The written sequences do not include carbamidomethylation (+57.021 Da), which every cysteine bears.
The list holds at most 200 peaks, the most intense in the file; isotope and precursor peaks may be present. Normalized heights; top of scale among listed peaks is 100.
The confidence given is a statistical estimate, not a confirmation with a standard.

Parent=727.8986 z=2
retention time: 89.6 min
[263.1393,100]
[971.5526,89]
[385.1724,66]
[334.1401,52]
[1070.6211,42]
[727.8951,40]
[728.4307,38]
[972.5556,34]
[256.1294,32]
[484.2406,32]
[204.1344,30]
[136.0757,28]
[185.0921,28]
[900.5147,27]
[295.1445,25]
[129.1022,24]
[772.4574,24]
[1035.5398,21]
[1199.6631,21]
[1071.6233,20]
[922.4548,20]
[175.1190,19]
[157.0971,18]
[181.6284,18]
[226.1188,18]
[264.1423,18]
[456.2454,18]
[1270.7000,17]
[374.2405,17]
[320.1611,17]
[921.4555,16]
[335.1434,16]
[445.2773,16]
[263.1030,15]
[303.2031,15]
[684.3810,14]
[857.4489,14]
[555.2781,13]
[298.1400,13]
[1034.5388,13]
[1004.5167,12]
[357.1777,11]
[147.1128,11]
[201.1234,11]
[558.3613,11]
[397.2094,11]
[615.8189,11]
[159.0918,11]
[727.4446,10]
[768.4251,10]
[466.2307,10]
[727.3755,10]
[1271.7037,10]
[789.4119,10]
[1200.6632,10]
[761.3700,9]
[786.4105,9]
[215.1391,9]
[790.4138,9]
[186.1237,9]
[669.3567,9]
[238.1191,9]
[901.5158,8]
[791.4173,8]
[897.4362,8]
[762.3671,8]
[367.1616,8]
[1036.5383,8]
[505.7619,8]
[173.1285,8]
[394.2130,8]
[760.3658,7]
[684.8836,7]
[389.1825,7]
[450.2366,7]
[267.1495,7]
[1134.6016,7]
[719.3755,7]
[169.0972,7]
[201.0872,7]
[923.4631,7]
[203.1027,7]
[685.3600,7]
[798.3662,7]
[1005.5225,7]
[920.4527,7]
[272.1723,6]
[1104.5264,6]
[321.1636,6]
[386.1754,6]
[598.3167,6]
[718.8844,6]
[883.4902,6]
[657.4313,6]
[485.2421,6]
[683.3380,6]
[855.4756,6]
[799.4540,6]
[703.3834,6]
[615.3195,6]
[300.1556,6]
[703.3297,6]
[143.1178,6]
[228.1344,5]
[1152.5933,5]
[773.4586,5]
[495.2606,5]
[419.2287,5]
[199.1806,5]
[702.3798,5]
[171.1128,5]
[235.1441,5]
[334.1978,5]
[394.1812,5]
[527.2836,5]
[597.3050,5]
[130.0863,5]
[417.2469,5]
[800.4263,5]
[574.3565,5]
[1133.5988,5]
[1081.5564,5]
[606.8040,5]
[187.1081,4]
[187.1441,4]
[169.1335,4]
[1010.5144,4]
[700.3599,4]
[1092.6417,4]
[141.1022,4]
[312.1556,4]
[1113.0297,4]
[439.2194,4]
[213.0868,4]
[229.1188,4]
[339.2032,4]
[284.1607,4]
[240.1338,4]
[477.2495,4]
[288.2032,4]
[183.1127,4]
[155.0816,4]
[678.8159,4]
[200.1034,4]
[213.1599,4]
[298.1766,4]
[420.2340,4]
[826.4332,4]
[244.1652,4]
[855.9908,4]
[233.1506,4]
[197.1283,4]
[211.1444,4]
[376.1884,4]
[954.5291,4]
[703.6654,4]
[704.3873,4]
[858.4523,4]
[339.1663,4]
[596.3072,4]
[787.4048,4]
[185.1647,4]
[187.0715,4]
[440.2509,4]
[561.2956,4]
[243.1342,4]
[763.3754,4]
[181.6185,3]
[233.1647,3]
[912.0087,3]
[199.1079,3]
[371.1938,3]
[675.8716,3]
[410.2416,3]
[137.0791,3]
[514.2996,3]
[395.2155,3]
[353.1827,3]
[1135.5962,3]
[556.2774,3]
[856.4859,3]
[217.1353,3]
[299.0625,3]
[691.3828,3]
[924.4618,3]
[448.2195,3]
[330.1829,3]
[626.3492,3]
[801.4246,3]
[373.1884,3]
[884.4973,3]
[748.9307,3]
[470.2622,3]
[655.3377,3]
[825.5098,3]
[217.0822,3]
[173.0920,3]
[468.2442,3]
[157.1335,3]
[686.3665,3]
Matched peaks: 129.1022: y1-18, 130.0863: y1-17, 141.1022: int. PA-28, 143.1178: int. VA-28, 147.1128: y1, 157.0971: a2, 169.0972: int. PA, 171.1128: int. VA, 173.0920: int. AE-28, 185.0921: b2, 185.1647: int. VL-28, 186.1237: y2-18, 187.1081: y2-17, 200.1034: int. AQ, 201.0872: int. AE, 201.1234: int. EV-28, 204.1344: y2, 213.1599: int. VL, 228.1344: a3, 229.1188: int. EV, 238.1191: b3-18, 256.1294: b3, 298.1400: int. PAE, 300.1556: int. AEV, 303.2031: y3, 357.1777: a4, 367.1616: b4-18, 371.1938: int. AEVA, 374.2405: y4, 385.1724: b4, 386.1754: b4 isotope, 397.2094: int. PAEV, 445.2773: y5, 456.2454: a5, 466.2307: b5-18, 468.2442: int. PAEVA, 484.2406: b5, 485.2421: b5 isotope, 527.2836: a6, 555.2781: b6, 556.2774: b6 isotope, 558.3613: y6, 596.3072: int. PAEVAQ, 655.3377: a7, 657.4313: y7, 675.8716: y14-17^2+, 683.3380: b7, 684.3810: y14^2+, 684.8836: y14^2+ isotope, 718.8844: prec-18^2+, 727.8951: prec^2+, 772.4574: y8, 773.4586: y8 isotope, 798.3662: b8, 883.4902: y9-17, 884.4973: y9-17 isotope, 897.4362: b9, 900.5147: y9, 901.5158: y9 isotope, 954.5291: y10-17, 971.5526: y10, 972.5556: y10 isotope, 1010.5144: b10, 1070.6211: y11, 1071.6233: y11 isotope, 1081.5564: b11, 1152.5933: b12, 1199.6631: y12, 1200.6632: y12 isotope, 1270.7000: y13, 1271.7037: y13 isotope
Sequences that fit:
#1 SPAEVAQDVLAAVGK, probability 0.99
PTMs: none | Molecular formula: C63H107N17O22 | Theoretical neutral mass: 1453.7777 Da | Precursor mass error: +3.4 ppm | Share of listed intensity explained: 48% | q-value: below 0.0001 | Observed mass: 1453.783 Da | Residues the ladder does not order: none
Looks chimeric with: GVYVLMSGLDLER, charge 2, m/z 726.38; its peaks: 175.1190: y1, 320.1611: b3, 417.2469: y3, 419.2287: b4, 702.3798: y6, 789.4119: y7, 920.4527: y8

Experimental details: The sample comes from Cricetulus griseus. Protease for the digest: trypsin. The fragmentation method was HCD, and the measurements were made on Orbitrap Eclipse.